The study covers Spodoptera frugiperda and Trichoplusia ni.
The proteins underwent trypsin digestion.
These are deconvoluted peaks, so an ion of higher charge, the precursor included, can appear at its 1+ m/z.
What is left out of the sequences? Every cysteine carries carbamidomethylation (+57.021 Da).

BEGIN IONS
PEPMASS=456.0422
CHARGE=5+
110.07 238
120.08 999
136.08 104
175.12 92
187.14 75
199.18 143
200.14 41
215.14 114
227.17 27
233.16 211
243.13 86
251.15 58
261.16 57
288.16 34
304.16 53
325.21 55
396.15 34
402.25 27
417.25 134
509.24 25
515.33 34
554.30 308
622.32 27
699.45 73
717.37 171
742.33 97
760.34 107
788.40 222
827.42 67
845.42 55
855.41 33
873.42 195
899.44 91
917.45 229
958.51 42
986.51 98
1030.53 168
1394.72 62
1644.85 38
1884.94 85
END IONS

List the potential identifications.
FLIEEHLHNILEAYHLER
Confidence: 0.99
Close rivals: none found

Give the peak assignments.
* 175.12 = y1
* 304.16 = y2
* 417.25 = y3
* 554.30 = y4
* 717.37 = y5
* 788.40 = y6
* 917.45 = y7
* 1030.53 = y8
* 1394.72 = y11
* 1644.85 = y13
* 261.16 = b2
* 899.44 = y7-18
* 1884.94 = y15-18
* 233.16 = a2
* 199.18 = int. LI-28
* 215.14 = int. IE-28
* 227.17 = int. LI
* 243.13 = int. IE
* 251.15 = int. HL
* 396.15 = int. EEH
* 509.24 = int. IEEH
* 110.07 = immonium H
* 120.08 = immonium F
* 136.08 = immonium Y

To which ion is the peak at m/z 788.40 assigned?
The ion y6 gives the peak at m/z 788.40; it corresponds to the last 6 residues (AYHLER), charge 1+.

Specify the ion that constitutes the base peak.
The ion observed at m/z 120.08 is immonium F. It represents the immonium ion of phenylalanine.